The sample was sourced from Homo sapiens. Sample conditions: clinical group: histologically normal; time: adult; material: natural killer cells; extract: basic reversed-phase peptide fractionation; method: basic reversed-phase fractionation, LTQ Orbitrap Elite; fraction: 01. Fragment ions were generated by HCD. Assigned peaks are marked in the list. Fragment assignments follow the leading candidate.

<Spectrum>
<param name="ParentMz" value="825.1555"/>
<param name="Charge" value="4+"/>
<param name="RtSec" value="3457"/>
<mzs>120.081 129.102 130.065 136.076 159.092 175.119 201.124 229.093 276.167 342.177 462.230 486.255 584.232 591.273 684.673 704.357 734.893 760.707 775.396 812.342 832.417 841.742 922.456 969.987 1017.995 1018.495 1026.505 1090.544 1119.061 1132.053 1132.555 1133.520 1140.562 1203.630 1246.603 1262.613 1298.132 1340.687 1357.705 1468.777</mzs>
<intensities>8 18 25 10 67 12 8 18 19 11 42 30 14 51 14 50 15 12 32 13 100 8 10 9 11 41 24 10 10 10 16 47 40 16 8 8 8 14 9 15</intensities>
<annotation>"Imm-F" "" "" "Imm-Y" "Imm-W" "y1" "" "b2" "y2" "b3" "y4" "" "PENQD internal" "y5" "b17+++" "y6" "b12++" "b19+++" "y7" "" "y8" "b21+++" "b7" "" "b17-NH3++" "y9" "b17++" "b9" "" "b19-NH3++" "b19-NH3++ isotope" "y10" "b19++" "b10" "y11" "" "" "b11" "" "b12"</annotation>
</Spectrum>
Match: [+43.0058]-ANLFNRYPALHKPENQDIDWGALEGETR
Certainty: 99%
Molecular formula: C145H217N43O46
Calculated monoisotopic mass: 3296.5963 Da
Mass error: -1.0 ppm
Share of listed intensity explained: 84%
Bond coverage: 17 of 27
Order taken from the database: A1-N2, F4-Y7, P8-A9, P13-D17, G25-E26